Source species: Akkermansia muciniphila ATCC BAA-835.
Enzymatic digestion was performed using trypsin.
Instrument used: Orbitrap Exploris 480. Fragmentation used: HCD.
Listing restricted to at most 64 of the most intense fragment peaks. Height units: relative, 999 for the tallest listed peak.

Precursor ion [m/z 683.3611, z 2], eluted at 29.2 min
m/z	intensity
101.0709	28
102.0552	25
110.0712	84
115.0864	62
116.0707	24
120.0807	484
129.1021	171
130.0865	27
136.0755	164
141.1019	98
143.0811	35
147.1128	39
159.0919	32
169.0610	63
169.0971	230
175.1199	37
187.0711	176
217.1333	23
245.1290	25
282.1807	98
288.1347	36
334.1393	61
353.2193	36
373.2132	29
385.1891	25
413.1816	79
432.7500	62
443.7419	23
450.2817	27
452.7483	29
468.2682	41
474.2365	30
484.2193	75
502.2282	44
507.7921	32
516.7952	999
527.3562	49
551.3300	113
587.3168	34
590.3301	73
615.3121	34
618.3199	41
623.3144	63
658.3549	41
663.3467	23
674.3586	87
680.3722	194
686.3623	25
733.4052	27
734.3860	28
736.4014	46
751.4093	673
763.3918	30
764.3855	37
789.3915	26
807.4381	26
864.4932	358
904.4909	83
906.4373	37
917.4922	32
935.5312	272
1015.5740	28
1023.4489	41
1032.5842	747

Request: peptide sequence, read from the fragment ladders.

The precursor sits at m/z 683.3611 with charge 2+, so the neutral mass is 1364.708 Da.

y fragments, read from the C-terminus, starting with one water and one proton (19.018):
y1 147.1128: +128.0950 = K
y3 450.2817: +303.1689 = possibly F + R (order not shown)
y4 551.3300: +101.0483 = T
y5 680.3722: +129.0422 = E
y6 751.4093: +71.0371 = A
y7 864.4932: +113.0839 = L/I
y8 935.5312: +71.0380 = A
y9 1032.5842: +97.0530 = P
Interval from the last y ion to the full peptide (MH+): 333.13 = possibly F + W, or M(+15.99) + W (order not shown)

Series: b; read from: N-terminus; start: a proton (1.007):
b ion 187.0711: +186.0638 = possibly W, or A + D, or E + G (order not shown)
b ion 334.1393: +147.0682 = F
b ion 502.2282: +168.0889 = possibly A + P (order not shown)
b ion 615.3121: +113.0839 = L/I

What the steps support is {186.0638}FPALAET{303.1689}K; they leave the rest open. Mass does not tell L from I, so L stands for either.

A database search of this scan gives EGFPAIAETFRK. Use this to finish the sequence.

186.0638: EG, 186.064 by calculation
303.1689: FR, 303.170 by calculation
Whole peptide: calculated 1364.709 Da, measured 1364.708.

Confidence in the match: firm
Labelled peaks: a1 (102.0552) | imm F (120.0807) | y1-H2O (129.1021) | y1-NH3 (130.0865) | int(PA-CO) (141.1019) | y1 (147.1128) | b2-H2O (169.0610) | int(PA) (169.0971) | b2 (187.0711) | int(FP-CO) (217.1333) | int(FP) (245.1290) | int(PAI) (282.1807) | b3 (334.1393) | int(PAIA) (353.2193) | b4-H2O (413.1816) | y7++ (432.7500) | y3 (450.2817) | y8++ (468.2682) | a5 (474.2365) | b5-H2O (484.2193) | b5 (502.2282) | y9-H2O++ (507.7921) | y9++ (516.7952) | y4 (551.3300) | a6 (587.3168) | y10++ (590.3301) | b6 (615.3121) | y5-NH3 (663.3467) | p-H2O++ (674.3586) | y5 (680.3722) | y6-H2O (733.4052) | y6-NH3 (734.3860) | y6 (751.4093) | y7 (864.4932) | y8 (935.5312) | y9 (1032.5842)